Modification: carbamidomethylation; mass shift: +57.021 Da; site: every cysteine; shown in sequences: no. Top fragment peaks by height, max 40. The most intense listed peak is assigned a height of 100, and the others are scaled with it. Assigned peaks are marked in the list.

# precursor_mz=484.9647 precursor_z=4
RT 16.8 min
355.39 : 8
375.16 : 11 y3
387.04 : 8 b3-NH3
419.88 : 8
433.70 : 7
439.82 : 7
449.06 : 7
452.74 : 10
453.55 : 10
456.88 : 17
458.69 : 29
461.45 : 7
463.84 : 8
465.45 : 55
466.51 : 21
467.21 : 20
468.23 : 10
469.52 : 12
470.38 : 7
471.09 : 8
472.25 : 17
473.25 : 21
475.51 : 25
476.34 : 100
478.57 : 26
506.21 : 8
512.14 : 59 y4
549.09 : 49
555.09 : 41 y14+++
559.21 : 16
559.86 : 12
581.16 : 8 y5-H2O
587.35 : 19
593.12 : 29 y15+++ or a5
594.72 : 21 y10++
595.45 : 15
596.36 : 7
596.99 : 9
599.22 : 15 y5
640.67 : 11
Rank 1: CNECGKAFNEQSHLSR [almost certain]
PTMs: only the fixed ones; Molecular formula: C77H121N27O28S2; Monoisotopic mass: 1935.8316 Da; Error: -1.0 ppm; Explained intensity: 25%; Backbone bonds with an ion: 5 of 15; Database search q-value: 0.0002; Precursor neutral mass: 1935.830 Da; Order taken from the database: C1-N2, E3-K6, A7-Q11, L14-R16

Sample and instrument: The sample: run type: standard; material: synthetic tryptic peptide pool. Instrument and fragmentation method: Orbitrap Fusion ETD, CID. Low-resolution MS/MS; allow 0.5 m/z on fragment masses. Origin: chemical peptide synthesis.